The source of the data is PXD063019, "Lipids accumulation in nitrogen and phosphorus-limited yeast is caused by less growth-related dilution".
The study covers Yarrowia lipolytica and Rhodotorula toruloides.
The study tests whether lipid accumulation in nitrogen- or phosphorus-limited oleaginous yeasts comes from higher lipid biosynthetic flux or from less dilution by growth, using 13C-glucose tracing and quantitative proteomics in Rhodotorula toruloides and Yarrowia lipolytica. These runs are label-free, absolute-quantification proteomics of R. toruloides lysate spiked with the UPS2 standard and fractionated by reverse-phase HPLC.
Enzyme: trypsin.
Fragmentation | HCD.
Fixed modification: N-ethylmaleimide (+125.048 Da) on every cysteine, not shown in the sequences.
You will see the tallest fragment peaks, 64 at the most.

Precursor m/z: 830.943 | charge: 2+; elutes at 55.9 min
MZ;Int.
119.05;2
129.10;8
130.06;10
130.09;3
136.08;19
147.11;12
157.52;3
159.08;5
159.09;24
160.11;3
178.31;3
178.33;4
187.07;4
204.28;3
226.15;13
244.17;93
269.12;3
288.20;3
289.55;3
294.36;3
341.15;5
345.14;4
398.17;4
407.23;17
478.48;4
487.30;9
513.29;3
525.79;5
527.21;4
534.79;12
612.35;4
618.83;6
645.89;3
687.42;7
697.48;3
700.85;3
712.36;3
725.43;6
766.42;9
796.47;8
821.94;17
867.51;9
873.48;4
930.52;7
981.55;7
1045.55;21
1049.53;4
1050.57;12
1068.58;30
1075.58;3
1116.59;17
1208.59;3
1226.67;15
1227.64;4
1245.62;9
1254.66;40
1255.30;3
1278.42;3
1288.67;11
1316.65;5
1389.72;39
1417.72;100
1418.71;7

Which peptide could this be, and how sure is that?
ERVQVLAANSWYPK
Reliability: 0.99

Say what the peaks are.
1417.72: b12
244.17: y2
1254.66: b11
1389.72: a12
1068.58: b10
159.09: imm. W
136.08: imm. Y
407.23: y3
821.94: p-H2O++
1226.67: a11
226.15: y2-H2O
1050.57: b10-H2O
147.11: y1
534.79: b10++
867.51: b8
766.42: y13++
796.47: b7
129.10: y1-H2O
981.55: b9
618.83: b11-H2O++
725.43: b6
525.79: b10-H2O++
1049.53: y9
612.35: b5
130.09: y1-NH3
513.29: b4
700.85: b12-NH3++
269.12: b2-NH3

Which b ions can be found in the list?
b4, b5, b6, b7, b8, b9, b10, b11 and b12.

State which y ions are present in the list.
y1, y2, y3, y9 and y13.

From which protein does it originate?
Phosphoribosylformylglycinamidine synthase (RHTO0S_05e01354g, A0A061ARW5, Rhodotorula toruloides), residues 1333 to 1346 (other genes whose proteins hold it: 1).

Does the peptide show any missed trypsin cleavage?
The chain stayed uncut after R2, which makes 1.